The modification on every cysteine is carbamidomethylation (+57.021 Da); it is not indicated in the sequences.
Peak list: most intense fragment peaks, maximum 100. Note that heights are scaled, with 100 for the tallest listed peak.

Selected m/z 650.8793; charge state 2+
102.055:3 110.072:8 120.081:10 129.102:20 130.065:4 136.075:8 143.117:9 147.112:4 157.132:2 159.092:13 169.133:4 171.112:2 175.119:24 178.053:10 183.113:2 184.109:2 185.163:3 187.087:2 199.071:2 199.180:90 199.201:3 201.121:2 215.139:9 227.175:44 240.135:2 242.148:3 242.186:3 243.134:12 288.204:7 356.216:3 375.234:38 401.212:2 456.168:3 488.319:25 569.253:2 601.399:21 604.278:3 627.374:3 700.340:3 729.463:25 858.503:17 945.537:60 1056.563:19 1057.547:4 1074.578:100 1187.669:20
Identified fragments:
m/z 1074.578: y9
m/z 199.180: a2
m/z 945.537: y8
m/z 227.175: b2
m/z 375.234: y3
m/z 488.319: y4
m/z 729.463: y6
m/z 175.119: y1
m/z 601.399: y5
m/z 1187.669: y10
m/z 1056.563: y9-H2O
m/z 858.503: y7
m/z 243.134: int. LE
m/z 215.139: int. LE-CO
m/z 288.204: y2
m/z 1057.547: y9-NH3
m/z 102.055: imm(E)
m/z 356.216: b3
m/z 242.148: int. QL
m/z 201.121: int. IS
m/z 183.113: int. IS-H2O
Sequences that fit:
* ILESEQLISIR (0.99)
Modifications: none
Formula: C57H101N15O19
Monoisotopic mass: 1299.7398 Da
Share of listed intensity explained: 81%
Cleavages seen: 10 of 10
Protein: GntR family transcriptional regulator (RAM_19750, A0A9R0NXG0)
Residues: 61-71
Species: Amycolatopsis mediterranei
Measured neutral mass: 1299.744 Da
Order not fixed by the main ion series: none

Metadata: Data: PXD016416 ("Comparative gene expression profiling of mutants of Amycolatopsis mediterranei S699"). This one is from Amycolatopsis mediterranei S699. Experimental condition: material: cells. Enzyme: trypsin. The instrument in this experiment was Q Exactive.